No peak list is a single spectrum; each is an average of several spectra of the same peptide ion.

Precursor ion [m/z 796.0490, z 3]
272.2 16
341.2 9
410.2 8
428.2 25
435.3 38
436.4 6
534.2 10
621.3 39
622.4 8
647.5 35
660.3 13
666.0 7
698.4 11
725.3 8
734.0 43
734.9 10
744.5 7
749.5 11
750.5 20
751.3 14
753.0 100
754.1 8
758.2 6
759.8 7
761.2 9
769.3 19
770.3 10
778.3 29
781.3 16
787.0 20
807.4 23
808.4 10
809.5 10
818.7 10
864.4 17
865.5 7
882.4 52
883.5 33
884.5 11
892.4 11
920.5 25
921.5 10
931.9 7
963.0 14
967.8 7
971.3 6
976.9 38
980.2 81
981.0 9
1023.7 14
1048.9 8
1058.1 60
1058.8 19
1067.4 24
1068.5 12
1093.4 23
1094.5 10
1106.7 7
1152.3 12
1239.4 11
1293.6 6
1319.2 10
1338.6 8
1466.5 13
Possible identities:
1) GPWSPPM[Oxidation]IPNPEFIGEWYPR - almost certain, 99%
Share of listed intensity explained: 70%
Protein: Calnexin homolog (cal1, P36581)
Location: 347-366
Protein's organism: Schizosaccharomyces pombe
Peak annotations: 272.2 y2, 435.3 y3, 621.3 y4, 750.5 y5, 807.4 y6, 920.5 y7, 1067.4 y8, 1293.6 y10, 647.5 y10++, 753.0 y12++, 809.5 y13++, 931.9 y15++, 980.2 y16++, 1023.7 y17++, 341.2 b3, 428.2 b4, 769.3 b7, 882.4 b8, 1093.4 b10, 660.3 b12++, 734.0 b13++, 976.9 b17++, 1058.1 b18++, 1106.7 b19++, 410.2 b4-H2O, 864.4 b8-H2O, 1048.9 b18-H2O++, 436.4 y3 isotope, 770.3 b7 isotope, 808.4 y6 isotope, 865.5 b8-H2O isotope, 921.5 y7 isotope, 1068.5 y8 isotope, 1094.5 b10 isotope

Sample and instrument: The sample comes from Schizosaccharomyces pombe. Fragment ions were generated by CID. MS2 resolution: low (0.5 m/z tolerance).